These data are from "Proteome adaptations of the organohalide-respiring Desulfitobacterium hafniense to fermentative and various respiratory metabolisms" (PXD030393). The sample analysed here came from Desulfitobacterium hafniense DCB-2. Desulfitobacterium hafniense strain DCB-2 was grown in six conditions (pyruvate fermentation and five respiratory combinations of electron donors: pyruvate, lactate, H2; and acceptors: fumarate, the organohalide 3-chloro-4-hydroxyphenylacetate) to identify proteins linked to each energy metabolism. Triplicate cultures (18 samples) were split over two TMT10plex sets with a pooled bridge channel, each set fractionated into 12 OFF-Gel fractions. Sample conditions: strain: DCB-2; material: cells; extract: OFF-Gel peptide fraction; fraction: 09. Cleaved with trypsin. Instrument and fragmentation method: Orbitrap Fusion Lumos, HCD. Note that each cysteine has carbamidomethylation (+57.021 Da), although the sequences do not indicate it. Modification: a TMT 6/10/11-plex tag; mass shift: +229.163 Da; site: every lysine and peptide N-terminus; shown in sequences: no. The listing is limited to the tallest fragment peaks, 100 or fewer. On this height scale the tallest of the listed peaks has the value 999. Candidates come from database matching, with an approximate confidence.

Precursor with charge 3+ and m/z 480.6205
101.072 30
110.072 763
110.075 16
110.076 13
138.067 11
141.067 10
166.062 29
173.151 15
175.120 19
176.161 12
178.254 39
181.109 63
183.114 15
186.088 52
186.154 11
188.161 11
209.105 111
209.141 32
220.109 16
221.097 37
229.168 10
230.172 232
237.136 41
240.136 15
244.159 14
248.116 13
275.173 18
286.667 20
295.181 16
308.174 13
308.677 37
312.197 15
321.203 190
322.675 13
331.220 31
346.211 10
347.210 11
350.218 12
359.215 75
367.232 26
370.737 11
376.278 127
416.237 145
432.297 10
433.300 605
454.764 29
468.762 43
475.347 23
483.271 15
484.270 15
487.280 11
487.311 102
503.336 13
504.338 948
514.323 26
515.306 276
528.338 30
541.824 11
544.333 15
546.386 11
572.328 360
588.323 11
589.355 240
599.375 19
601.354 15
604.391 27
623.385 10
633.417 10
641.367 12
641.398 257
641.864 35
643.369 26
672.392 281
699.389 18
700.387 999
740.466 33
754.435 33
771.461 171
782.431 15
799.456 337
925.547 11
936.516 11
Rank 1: EGVGQVHAGK (prob. 99%)
Molecular formula: C57[13C]8H108N16[15N]2O18; Bonds covered: 9 of 9; Organism: Desulfitobacterium hafniense; Precursor neutral mass: 1438.840 Da; Termini: one end was not made by the enzyme; Order not fixed by the main ion series: none
Peak annotations: 101.072 (imm(Q)) | 110.072 (imm(H)) | 181.109 (internal HA-CO) | 186.088 (internal GQ) | 209.105 (internal HA) | 209.141 (internal VH-CO) | 230.172 (intact tag) | 237.136 (internal VH) | 244.159 (y3-NH3++) | 308.174 (internal VHA) | 321.203 (y4++) | 331.220 (a1) | 359.215 (b1) | 370.737 (y5++) | 376.278 (y1) | 416.237 (b2) | 433.300 (y2) | 454.764 (y7-NH3++) | 468.762 (b7++) | 487.311 (a3) | 504.338 (y3) | 515.306 (b3) | 544.333 (a4) | 572.328 (b4) | 623.385 (y4-H2O) | 641.398 (y4) | 672.392 (a5) | 700.387 (b5) | 740.466 (y5) | 771.461 (a6) | 782.431 (b6-NH3) | 799.456 (b6) | 925.547 (y7) | 936.516 (b7)